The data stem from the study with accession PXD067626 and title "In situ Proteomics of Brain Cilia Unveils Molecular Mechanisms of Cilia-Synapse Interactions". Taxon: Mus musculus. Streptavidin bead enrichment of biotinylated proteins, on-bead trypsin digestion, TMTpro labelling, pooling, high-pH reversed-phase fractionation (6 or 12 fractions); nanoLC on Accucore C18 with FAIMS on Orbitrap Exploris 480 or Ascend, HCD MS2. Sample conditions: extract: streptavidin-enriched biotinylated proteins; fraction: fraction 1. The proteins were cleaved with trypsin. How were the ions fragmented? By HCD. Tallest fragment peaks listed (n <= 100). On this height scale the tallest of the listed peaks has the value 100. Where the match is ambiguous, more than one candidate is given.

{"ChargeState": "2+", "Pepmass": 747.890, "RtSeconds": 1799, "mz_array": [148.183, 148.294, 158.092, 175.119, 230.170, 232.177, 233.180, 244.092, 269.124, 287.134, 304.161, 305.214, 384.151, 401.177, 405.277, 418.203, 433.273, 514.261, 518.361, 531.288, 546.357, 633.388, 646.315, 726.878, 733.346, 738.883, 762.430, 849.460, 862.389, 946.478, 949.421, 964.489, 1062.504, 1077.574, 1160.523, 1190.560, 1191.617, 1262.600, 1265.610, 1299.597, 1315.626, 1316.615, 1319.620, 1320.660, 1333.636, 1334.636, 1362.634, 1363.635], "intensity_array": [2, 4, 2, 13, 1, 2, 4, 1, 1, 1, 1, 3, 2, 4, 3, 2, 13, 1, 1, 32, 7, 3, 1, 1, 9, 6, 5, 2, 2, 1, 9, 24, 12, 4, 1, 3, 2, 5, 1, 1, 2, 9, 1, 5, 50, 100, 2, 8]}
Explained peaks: {"y(1) +R": 175.119, "y(2) +E": 304.161, "y(3) +N": 418.203, "y(4) +L": 531.288, "y(5) +D": 646.315, "y(6) +S": 733.346, "y(7) +E": 862.389, "y(8) +S": 949.421, "y(9) +I": 1062.504, "b(1) +[TMTpro]-Q": 433.273, "b(2) +I": 546.357, "b(3) +S": 633.388, "b(4) +E": 762.430, "b(5) +S": 849.460, "b(6) +D": 964.489, "b(7) +L": 1077.574, "b(8) +N": 1191.617, "b(9) +E": 1320.660, "y(1)-NH3": 158.092, "y(2)-NH3": 287.134, "y(3)-NH3": 401.177, "y(4)-NH3": 514.261, "b(6)-H2O": 946.478, "a(1)": 405.277, "a(2)": 518.361, "parent-H2O^2": 738.883, "internal NE": 244.092, "intact tag": 305.214}
Likeliest peptide: [TMTpro]-QISESDLNER
Estimated probability: 0.99
Next best: none found
PTMs: a TMTpro tag on the N-terminus; Theoretical neutral mass: 1493.7646 Da; Intensity explained: 46%; Bonds covered: 9 of 9; From protein: Ryanodine receptor 2 (Ryr2, E9Q401); Taxon: Mus musculus; Specificity: one end was not made by the enzyme; Stretches of unproven order: none